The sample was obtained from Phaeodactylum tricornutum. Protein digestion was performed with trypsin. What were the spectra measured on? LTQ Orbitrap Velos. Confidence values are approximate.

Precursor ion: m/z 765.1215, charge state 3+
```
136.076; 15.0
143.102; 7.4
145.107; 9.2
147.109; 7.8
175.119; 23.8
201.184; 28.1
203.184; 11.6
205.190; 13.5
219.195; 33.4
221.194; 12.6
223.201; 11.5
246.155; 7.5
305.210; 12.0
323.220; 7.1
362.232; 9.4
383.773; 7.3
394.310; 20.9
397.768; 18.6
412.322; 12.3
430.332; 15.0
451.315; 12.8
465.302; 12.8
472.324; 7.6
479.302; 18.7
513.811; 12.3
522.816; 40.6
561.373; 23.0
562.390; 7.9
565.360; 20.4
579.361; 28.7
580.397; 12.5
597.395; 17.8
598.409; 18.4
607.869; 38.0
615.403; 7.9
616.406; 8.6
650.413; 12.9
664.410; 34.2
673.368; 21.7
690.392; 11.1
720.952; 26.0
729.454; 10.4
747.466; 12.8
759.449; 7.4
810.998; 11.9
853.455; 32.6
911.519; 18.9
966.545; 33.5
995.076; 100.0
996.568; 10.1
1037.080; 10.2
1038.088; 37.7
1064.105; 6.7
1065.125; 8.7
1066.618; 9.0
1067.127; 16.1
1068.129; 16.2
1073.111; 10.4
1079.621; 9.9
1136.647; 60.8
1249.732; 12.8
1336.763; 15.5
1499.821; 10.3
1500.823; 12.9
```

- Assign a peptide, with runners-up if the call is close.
  [iTRAQ8plex]-GK[iTRAQ8plex]YSIGLLYW[Dioxidation]LLAR
Estimated confidence: 0.90

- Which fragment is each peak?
    136.08 imm. Y
  175.12 y1
  246.16 y2
  305.21 cleaved tag
  362.23 b1
  397.77 b2 2+
  472.32 y4
  479.30 b3 2+
  513.81 b4-H2O 2+
  522.82 b4 2+
  579.36 b5 2+
  607.87 b6 2+
  664.41 b7 2+
  673.37 y5-NH3
  690.39 y5
  720.95 b8 2+
  759.45 precursor-NH3 3+
  853.46 y6
  911.52 b10 2+
  966.55 y7
  1079.62 y8
  1136.65 y9
  1249.73 y10
  1336.76 y11
  1499.82 y12
  1500.82 y12 13C